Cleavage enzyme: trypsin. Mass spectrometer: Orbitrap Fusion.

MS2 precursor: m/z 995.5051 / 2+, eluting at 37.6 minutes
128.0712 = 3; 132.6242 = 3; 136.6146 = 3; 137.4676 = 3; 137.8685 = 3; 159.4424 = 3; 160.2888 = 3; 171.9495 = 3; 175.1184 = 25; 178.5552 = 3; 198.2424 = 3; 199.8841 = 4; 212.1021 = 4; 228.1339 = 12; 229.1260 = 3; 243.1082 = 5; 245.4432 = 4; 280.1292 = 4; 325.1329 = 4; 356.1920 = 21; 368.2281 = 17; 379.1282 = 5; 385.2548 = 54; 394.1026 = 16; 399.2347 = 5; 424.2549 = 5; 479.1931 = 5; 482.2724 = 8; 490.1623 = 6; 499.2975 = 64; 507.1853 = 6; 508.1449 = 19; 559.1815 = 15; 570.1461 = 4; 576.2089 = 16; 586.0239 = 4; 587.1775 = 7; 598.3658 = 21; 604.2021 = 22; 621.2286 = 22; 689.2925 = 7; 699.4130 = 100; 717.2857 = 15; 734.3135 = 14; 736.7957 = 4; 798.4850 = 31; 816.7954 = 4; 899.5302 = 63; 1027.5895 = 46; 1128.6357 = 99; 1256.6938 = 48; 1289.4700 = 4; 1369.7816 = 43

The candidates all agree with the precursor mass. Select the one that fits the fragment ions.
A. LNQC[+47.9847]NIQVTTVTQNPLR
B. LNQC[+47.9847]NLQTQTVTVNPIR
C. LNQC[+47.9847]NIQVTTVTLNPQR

Option B. b and y ions matched to peaks: 11 for A, 16 for B and 9 for C.

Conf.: good, 90%
Peaks accounted for: 175.12 [y1] | 212.10 [int NP] | 228.13 [b2] | 243.11 [int NQ] | 356.19 [b3] | 368.23 [y3-NH3] | 379.13 [int C[+47.9847]NL] | 385.25 [y3] | 394.10 [int NQC[+47.9847]] | 424.25 [int VNPI] | 479.19 [a4] | 482.27 [y4-NH3] | 490.16 [b4-NH3] | 499.30 [y4] | 507.19 [b4] | 508.14 [int NQC[+47.9847]N] | 598.37 [y5] | 604.20 [b5-NH3] | 621.23 [b5] | 699.41 [y6] | 717.29 [b6-NH3] | 734.31 [b6] | 798.49 [y7] | 899.53 [y8] | 1027.59 [y9] | 1128.64 [y10] | 1256.69 [y11] | 1369.78 [y12]